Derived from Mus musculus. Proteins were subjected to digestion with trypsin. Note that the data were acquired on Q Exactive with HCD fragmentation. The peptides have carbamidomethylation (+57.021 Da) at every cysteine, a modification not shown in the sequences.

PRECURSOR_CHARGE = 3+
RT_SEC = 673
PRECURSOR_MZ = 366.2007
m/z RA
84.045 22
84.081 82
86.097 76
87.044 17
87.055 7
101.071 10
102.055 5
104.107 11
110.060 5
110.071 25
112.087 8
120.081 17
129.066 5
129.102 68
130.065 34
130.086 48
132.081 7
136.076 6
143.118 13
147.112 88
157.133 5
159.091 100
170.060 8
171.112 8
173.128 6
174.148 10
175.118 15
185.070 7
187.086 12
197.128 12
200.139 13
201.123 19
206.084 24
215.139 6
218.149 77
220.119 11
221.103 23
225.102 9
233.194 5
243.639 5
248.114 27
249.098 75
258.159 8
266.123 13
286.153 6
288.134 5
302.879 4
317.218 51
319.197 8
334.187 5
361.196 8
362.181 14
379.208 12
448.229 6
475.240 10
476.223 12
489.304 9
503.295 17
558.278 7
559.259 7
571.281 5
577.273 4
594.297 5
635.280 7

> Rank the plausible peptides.
QHINTWVAK - very strong, 99%

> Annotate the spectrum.
84.045 [Q-NH3 immonium]; 84.081 [K-NH3 immonium]; 86.097 [L/I immonium]; 87.055 [N immonium]; 101.071 [a1]; 110.071 [H immonium]; 129.102 [y1-H2O]; 130.086 [y1-NH3]; 143.118 [internal-VA-CO]; 147.112 [y1]; 159.091 [W immonium]; 171.112 [internal-VA]; 200.139 [y2-H2O]; 201.123 [y2-NH3]; 218.149 [y2]; 243.639 [y4-NH3++]; 248.114 [b2-H2O]; 249.098 [b2-NH3]; 258.159 [internal-WV-CO]; 266.123 [b2]; 286.153 [internal-WV]; 288.134 [internal-TW]; 317.218 [y3]; 361.196 [b3-H2O]; 362.181 [b3-NH3]; 379.208 [b3]; 475.240 [b4-H2O]; 476.223 [b4-NH3]; 503.295 [y4]; 577.273 [b5-NH3]; 594.297 [b5]

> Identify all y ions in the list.
y1, y2, y3 and y4.

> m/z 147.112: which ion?
The ion observed at m/z 147.112 is y1. It represents the last residue (K), charge 1+.